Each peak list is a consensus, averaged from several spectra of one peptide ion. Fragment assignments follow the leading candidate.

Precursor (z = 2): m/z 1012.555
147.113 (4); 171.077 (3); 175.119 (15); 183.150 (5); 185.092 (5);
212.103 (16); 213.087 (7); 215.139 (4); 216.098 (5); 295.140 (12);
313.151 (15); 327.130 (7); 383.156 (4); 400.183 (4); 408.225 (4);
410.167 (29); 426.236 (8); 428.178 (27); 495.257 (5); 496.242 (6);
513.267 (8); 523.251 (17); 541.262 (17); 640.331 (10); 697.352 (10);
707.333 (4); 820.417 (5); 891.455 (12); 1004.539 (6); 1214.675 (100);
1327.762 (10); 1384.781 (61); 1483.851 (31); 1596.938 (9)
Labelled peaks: 175.119 -> y1 +R, 707.333 -> y5, 820.417 -> y6 +L, 891.455 -> y7 +A, 1004.539 -> y8 +I, 1214.675 -> y10 +PL, 1327.762 -> y11 +L, 1384.781 -> y12 +G, 1483.851 -> y13 +V, 1596.938 -> y14 +L, 213.087 -> b2 +DP, 327.130 -> b3 +N, 428.178 -> b4 +T, 541.262 -> b5 +L, 640.331 -> b6 +V, 697.352 -> b7 +G, 410.167 -> b4-18, 523.251 -> b5-18, 185.092 -> a2, 400.183 -> a4, 513.267 -> a5, 212.103 -> int PN, 215.139 -> int TL, 216.098 -> int NT, 295.140 -> int PNT-18, 313.151 -> int PNT, 426.236 -> int PNTL
Best match: DPNTLVGLPLIALC[Carbamidomethyl]QMLR, 99%
Protein: 7-methyl-GTP pyrophosphatase (yceF, P0A729); Species: Escherichia coli; Order taken from the database: D1-P2, P9-L10, C14-L17

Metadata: The sample analysed here came from Escherichia coli. Fragment ions were generated by HCD.